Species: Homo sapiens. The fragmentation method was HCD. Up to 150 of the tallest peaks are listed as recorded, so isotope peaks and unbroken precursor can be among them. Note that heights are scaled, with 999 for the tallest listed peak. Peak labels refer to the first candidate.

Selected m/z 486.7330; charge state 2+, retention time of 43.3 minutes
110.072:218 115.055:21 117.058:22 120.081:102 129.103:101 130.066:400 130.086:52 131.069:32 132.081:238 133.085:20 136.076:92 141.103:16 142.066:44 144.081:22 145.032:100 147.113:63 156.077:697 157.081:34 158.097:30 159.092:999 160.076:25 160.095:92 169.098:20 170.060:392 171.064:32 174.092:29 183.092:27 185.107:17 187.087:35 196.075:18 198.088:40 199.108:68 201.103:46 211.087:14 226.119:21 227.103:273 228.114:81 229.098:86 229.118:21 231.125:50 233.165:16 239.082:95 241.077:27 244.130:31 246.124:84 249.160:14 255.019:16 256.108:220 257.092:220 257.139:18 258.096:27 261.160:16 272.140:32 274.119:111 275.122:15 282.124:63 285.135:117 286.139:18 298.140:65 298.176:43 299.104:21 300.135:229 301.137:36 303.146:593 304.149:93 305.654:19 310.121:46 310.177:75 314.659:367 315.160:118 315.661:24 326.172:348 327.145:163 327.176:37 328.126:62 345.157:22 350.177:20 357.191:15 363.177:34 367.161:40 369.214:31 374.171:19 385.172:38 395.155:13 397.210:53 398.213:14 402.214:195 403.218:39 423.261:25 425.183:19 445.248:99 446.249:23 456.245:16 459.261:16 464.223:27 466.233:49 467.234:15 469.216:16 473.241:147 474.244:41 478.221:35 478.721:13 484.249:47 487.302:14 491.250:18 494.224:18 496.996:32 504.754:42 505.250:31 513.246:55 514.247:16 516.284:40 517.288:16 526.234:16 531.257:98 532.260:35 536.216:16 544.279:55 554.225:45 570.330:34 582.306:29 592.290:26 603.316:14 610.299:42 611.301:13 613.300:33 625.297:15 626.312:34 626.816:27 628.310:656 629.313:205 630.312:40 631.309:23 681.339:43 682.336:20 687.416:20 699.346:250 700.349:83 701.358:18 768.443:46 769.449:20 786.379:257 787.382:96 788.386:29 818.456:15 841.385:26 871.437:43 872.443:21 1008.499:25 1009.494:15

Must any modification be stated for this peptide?
Negative.

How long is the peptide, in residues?
The peptide is 8 residues long.

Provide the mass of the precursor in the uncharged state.
Applying (m/z − 1.00728) × 2 yields 971.451 Da.

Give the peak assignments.
  156.077 y(1) +H
  303.146 y(2) +F
  402.214 y(3) +V
  531.257 y(4) +E
  628.310 y(5) +P
  314.659 y(5)^2+
  699.346 y(6) +A
  350.177 y(6)^2+
  786.379 y(7) +S
  274.119 b(2) +WS
  345.157 b(3) +A
  285.135 y(2)-H2O
  513.246 y(4)-H2O
  610.299 y(5)-H2O
  305.654 y(5)-H2O^2+
  681.339 y(6)-H2O
  256.108 b(2)-H2O
  327.145 b(3)-H2O
  246.124 a(2)
  478.221 precursor-NH3^2+
  141.103 internal-AP-CO
  169.098 internal-AP
  199.108 internal-PE-CO
  227.103 internal-PE
  229.118 internal-EV
  298.140 internal-APE
  326.172 internal-PEV
  385.172 internal-SAPE
  397.210 internal-APEV
  473.241 internal-PEVF
  110.072 H immonium
  120.081 F immonium
  159.092 W immonium
  157.081 y(1) iso1
  160.095 W immonium iso1
  275.122 b(2) iso1
  286.139 y(2)-H2O iso1
  304.149 y(2) iso1
  315.160 y(5)^2+ iso1
  315.661 y(5)^2+ iso2
  327.176 internal-PEV iso1
  398.213 internal-APEV iso1
  403.218 y(3) iso1
  474.244 internal-PEVF iso1
  478.721 precursor-NH3^2+ iso1
  514.247 y(4)-H2O iso1
  532.260 y(4) iso1
  611.301 y(5)-H2O iso1
  629.313 y(5) iso1
  630.312 y(5) iso2
  700.349 y(6) iso1
  701.358 y(6) iso2
  787.382 y(7) iso1
  788.386 y(7) iso2

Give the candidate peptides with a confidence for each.
WSAPEVFH
Reliability: confident
Could also be: n/a

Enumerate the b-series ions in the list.
b2 and b3.

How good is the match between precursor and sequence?
Since the calculated m/z is 486.7323, the error works out to +1.4 ppm.

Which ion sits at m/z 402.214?
The peak at m/z 402.214 comes from y(3), that is, the last 3 residues (VFH), charge 1+.

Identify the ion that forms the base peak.
What appears at m/z 159.092 is W immonium, namely the immonium ion of tryptophan.